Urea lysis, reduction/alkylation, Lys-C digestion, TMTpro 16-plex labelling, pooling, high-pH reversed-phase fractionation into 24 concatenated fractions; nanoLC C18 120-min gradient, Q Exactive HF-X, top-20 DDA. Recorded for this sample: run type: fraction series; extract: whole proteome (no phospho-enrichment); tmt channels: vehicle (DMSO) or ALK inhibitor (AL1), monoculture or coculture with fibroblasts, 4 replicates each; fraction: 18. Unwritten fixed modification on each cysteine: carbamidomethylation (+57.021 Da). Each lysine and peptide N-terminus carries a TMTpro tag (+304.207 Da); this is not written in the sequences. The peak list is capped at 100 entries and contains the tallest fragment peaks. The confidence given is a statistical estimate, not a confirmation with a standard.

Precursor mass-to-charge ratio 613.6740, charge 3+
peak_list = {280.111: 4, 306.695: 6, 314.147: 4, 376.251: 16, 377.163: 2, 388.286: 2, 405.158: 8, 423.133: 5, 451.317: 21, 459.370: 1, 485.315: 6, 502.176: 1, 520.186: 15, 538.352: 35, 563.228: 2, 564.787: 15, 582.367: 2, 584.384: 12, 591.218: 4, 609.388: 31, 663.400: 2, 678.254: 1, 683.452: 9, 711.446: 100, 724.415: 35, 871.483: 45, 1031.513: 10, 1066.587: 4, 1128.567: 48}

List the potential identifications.
AHVVPCFDASK [99%]

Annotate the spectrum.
[(306.695, "b3^2"), (376.251, "b1"), (405.158, "internal-PCF"), (423.133, "internal-CFD"), (451.317, "y1"), (485.315, "a2"), (520.186, "internal-PCFD"), (538.352, "y2"), (564.787, "y7^2"), (584.384, "a3"), (609.388, "y3"), (678.254, "internal-PCFDAS"), (683.452, "a4"), (711.446, "b4"), (724.415, "y4"), (871.483, "y5"), (1031.513, "y6"), (1128.567, "y7")]

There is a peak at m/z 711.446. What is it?
m/z 711.446 is labelled b4, which refers to the first 4 residues (AHVV), charge 1+.